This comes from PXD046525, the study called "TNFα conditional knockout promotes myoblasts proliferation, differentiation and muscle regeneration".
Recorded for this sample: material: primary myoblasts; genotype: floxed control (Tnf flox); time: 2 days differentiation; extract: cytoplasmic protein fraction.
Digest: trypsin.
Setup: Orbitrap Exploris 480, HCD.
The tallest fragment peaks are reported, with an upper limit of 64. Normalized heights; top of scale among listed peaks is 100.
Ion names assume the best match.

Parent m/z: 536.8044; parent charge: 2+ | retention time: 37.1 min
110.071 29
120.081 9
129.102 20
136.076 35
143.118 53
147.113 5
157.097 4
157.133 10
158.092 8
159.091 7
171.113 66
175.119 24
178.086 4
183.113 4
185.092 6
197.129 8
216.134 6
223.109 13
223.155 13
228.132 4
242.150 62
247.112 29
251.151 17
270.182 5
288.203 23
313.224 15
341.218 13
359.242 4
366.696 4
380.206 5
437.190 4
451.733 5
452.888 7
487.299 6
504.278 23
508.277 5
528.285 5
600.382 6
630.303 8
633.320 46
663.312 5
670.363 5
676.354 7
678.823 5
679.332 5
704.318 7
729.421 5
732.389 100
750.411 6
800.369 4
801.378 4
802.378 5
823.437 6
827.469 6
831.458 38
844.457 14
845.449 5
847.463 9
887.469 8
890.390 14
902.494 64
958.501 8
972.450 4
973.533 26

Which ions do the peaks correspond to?
a2 (143.12), y1-NH3 (158.09), b2 (171.11), y1 (175.12), b3 (242.15), AVV internal (270.18), a4 (313.22), b4 (341.22), y6++ (366.70), y4 (504.28), precursor-NH3++ (528.29), y5 (633.32), y6 (732.39), y7 (831.46), y8 (902.49), y9 (973.53)

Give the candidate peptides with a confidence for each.
VAAVVESLER (99%)
Apparently also in the isolation window: LNDELQALR (2+, m/z 536.29): b2 (228.13), y2 (288.20), y3 (359.24), y4 (487.30), y5 (600.38), y6 (729.42), y7 (844.46), y8 (958.50)